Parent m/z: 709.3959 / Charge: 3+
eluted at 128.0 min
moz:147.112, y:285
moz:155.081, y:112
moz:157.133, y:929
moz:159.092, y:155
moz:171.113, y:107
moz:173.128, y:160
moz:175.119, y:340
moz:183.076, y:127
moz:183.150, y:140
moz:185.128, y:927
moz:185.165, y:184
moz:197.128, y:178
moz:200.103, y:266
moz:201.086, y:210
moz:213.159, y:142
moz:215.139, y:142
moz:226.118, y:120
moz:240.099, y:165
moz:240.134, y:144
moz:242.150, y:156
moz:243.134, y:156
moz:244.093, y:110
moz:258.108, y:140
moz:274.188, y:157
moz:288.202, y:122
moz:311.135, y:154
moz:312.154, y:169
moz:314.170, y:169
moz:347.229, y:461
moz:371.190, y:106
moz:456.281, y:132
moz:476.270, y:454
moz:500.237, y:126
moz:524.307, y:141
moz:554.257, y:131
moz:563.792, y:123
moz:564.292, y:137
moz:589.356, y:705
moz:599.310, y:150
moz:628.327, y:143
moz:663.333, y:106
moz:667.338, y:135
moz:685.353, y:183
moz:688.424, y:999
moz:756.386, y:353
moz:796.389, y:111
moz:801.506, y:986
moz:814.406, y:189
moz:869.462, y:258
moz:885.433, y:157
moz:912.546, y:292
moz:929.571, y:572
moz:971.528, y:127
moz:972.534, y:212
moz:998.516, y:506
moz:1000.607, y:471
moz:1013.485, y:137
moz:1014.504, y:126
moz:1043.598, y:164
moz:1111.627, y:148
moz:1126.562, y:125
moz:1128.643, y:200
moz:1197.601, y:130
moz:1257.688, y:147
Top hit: LAEGEKQLEQAQLVIESIK
Assignment confidence: confident
Close rivals: none close
Share of listed intensity explained: 76%
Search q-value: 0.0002
Neutral mass: 2125.166 Da
Order not fixed by the main ion series: L1-A2, S17-I18
Assignments: 688.424: y6, 801.506: y7, 157.133: a2, 185.128: b2, 589.356: y5, 929.571: y8, 998.516: b9, 1000.607: y9, 347.229: y3, 476.270: y4, 756.386: b7, 912.546: y8-17, 147.112: y1, 200.103: internal QA, 869.462: b8, 201.086: internal AE, 1128.643: y10, 185.165: internal LV-28, 314.170: b3, 240.099: internal EQ-18, 242.150: internal QL, 243.134: internal LE, 599.310: b11^2, 1111.627: y10-17, 1257.688: y11, 628.327: b6, 213.159: internal LV, 215.139: internal LE-28, 258.108: internal EQ, 564.292: b10^2 iso1, 456.281: y8-18^2, 1197.601: b11, 183.076: internal AE-18, 971.528: y17^2, 500.237: b5, 1126.562: b10, 563.792: b10^2, 371.190: b4, 663.333: b12^2

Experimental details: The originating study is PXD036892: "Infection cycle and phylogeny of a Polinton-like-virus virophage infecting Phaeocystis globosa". Sample details: method: Q Exactive HF. Digestion enzyme: trypsin. These are HCD spectra.